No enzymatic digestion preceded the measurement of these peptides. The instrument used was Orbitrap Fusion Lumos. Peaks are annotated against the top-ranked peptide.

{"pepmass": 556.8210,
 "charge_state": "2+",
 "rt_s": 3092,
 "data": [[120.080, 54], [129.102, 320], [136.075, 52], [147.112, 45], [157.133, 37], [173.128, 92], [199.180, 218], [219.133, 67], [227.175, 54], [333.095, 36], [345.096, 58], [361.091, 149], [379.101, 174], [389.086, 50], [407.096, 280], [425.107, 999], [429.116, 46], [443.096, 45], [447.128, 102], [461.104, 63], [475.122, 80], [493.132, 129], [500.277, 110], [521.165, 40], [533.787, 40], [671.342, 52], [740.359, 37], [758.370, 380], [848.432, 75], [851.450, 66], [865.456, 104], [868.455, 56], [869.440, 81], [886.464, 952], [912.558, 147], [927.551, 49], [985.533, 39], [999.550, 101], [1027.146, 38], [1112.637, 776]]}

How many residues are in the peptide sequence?
It has 9 residues.

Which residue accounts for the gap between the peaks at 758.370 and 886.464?
Observed difference: 128.094. Matching residue: lysine (K). Residue mass: 128.095.

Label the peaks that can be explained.
147.112 y1+
671.342 y5+
758.370 y6+
886.464 y7+
999.550 y8+
500.277 y8++
227.175 b2+
129.102 y1-H2O+
740.359 y6-H2O+
868.455 y7-H2O+
869.440 y7-NH3+
199.180 a2+
1112.637 prec+
120.080 imm. F

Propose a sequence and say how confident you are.
LLKSFFTEK, 99%

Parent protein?
Transmembrane emp24 domain-containing protein 3 (TMED3, Q9Y3Q3), residues 200 to 208.

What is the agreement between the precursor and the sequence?
The calculated m/z is 556.8211, so the error is -0.3 ppm.